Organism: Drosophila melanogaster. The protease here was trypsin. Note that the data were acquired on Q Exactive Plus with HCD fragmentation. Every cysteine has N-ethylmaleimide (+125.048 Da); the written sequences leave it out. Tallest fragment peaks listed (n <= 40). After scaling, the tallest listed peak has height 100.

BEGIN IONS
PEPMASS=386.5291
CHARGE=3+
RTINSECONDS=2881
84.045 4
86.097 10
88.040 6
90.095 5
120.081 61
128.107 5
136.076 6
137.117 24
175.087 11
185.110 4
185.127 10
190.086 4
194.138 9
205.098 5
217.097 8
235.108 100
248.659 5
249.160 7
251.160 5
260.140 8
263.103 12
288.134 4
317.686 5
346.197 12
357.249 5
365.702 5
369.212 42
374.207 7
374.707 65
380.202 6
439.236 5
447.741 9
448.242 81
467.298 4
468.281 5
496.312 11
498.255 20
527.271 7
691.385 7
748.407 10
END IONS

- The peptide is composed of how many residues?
  Length: 10 residues.

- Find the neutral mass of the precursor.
  Using (m/z − 1.00728) × 3, the mass is 1156.565 Da.

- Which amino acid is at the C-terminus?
  The residue is arginine (R).

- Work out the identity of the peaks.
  {"185.127": "y1", "369.212": "y3", "185.110": "y3++", "498.255": "y4", "317.686": "y5++", "691.385": "y6", "346.197": "y6++", "748.407": "y7", "374.707": "y7++", "448.242": "y8++", "263.103": "b2", "365.702": "y7-H2O++", "439.236": "y8-H2O++", "88.040": "a1", "235.108": "a2", "194.138": "internal GK(+8)", "205.098": "internal FG", "251.160": "internal GGK(+8)", "380.202": "internal GGK(+8)E", "84.045": "immonium E-H2O", "120.081": "immonium F"}

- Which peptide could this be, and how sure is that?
  DFFGGK(+8)EPSR(+10)
Posterior probability: 0.99

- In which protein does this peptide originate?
  Endoplasmic reticulum chaperone BiP (Hsc70-3, P29844), residues 377 to 386; the same sequence is also encoded elsewhere (other genes: 1).

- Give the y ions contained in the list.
  y1, y3, y4, y5, y6, y7 and y8.